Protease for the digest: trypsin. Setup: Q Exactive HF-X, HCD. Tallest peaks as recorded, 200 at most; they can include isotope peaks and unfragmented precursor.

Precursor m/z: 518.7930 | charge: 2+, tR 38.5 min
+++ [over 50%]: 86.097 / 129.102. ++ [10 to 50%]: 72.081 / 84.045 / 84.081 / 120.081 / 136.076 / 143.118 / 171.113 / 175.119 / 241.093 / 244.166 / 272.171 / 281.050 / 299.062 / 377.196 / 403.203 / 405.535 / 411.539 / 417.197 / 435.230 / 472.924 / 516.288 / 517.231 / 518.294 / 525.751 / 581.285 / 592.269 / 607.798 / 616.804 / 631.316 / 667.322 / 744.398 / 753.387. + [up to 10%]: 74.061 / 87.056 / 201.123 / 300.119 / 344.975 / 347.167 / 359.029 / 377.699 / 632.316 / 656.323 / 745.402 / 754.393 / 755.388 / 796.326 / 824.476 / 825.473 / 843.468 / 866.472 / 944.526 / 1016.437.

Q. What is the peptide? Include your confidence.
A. AVLPASPEPR
Chance of being right: 99%

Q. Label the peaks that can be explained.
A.
72.08  imm. V
84.05  imm. E-H2O
86.10  imm. L/I
143.12  a2
171.11  b2
175.12  y1
272.17  y2
377.20  y7^2
377.70  y7^2 iso1
753.39  y7
754.39  y7 iso1
866.47  y8

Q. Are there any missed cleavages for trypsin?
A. No, none.